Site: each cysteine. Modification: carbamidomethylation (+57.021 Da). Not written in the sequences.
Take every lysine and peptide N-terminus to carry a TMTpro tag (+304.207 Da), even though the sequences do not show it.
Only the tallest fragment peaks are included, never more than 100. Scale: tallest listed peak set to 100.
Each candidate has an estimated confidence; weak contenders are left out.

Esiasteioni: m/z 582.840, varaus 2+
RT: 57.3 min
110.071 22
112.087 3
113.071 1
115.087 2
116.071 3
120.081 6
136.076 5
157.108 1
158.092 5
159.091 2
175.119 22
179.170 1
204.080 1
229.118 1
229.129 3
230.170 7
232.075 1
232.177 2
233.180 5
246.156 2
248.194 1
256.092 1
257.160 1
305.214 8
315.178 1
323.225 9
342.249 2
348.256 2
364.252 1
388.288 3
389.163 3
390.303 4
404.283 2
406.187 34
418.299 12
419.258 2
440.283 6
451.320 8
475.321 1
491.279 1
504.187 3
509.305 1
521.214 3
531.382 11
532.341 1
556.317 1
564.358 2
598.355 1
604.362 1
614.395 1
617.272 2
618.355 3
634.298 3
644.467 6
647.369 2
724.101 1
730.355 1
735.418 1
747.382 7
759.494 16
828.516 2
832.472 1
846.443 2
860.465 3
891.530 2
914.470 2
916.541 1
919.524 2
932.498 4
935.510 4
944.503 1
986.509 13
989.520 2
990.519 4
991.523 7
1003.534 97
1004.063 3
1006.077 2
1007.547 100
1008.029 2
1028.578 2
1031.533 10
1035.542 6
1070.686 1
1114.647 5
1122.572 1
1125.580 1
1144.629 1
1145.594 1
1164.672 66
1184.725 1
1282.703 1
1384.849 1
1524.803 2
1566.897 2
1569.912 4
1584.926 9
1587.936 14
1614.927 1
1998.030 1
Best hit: LILDCAR, probability 95%
PTMs: only the fixed ones; Backbone bonds with an ion: 6 of 6
Interpreted peaks: 112.087 imm(R-NH3); 157.108 y_1-H2O; 158.092 y_1-NH3; 175.119 y_1; 229.129 y_2-NH3; 246.156 y_2; 305.214 tag ion; 389.163 y_3-NH3; 390.303 a_1; 406.187 y_3; 418.299 b_1; 504.187 y_4-NH3; 521.214 y_4; 531.382 b_2; 617.272 y_5-NH3; 634.298 y_5; 644.467 b_3; 730.355 y_6-NH3; 747.382 y_6; 759.494 b_4; 891.530 a_5; 919.524 b_5; 1164.672 precursor

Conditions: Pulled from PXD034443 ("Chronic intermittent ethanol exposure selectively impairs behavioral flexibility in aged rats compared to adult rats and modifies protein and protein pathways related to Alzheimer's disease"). The sample analysed here came from Rattus norvegicus. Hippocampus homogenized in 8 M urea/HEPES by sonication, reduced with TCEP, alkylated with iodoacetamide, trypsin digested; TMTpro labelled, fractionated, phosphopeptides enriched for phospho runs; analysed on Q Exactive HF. The sample: material: hippocampus; time: aged (70 weeks old at start); tmt mix: ethanol gavage and water gavage rats; fraction: 10. enzyme=trypsin. Measurements were performed with Q Exactive HF as the instrument.